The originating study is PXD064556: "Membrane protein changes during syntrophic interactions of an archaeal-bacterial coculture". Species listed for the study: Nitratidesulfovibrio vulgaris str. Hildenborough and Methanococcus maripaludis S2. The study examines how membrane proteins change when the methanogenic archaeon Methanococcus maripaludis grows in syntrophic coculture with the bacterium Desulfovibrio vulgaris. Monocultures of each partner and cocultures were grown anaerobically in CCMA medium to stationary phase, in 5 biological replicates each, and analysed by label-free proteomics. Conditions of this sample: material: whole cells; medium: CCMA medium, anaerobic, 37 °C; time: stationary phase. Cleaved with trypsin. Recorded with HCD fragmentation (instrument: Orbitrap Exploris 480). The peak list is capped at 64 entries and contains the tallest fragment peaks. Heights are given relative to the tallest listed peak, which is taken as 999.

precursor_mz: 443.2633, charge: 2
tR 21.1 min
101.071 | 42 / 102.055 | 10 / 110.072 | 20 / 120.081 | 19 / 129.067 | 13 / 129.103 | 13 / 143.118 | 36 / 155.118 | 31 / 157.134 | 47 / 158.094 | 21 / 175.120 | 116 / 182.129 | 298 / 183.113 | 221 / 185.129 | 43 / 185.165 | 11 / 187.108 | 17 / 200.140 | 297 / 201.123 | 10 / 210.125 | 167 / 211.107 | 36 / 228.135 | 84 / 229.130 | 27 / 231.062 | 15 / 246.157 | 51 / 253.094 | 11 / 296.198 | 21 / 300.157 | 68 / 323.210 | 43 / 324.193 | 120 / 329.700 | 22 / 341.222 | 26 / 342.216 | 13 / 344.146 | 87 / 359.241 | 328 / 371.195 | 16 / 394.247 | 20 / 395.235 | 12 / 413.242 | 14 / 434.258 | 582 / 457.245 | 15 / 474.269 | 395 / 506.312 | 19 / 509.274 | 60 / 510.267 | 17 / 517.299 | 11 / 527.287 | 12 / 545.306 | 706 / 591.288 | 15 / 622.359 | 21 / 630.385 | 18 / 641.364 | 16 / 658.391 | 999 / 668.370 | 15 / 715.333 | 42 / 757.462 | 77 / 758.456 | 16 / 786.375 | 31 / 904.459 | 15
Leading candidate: QVLADLAR (near certain)
Calculated mass: 884.5080 Da | Backbone bonds with an ion: 7 of 7 | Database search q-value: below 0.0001
What each peak is:
mz,ion
658.391,y6
545.306,y5
434.258,precursor-18^2+
474.269,y4
359.241,y3
200.140,a2
210.125,b2-18
324.193,b3-17
175.120,y1
228.135,b2
757.462,y7
300.157,internal LAD
509.274,b5-18
246.157,y2
157.134,internal LA-28
323.210,b3-18
185.129,internal LA
101.071,a1
211.107,b2-17
229.130,y2-17
341.222,b3
329.700,y6^2+
622.359,b6-18
158.094,y1-17
394.247,b4-18
371.195,internal ADLA
641.364,y6-17
457.245,y4-17
413.242,internal LADL
342.216,y3-17
395.235,b4-17
527.287,b5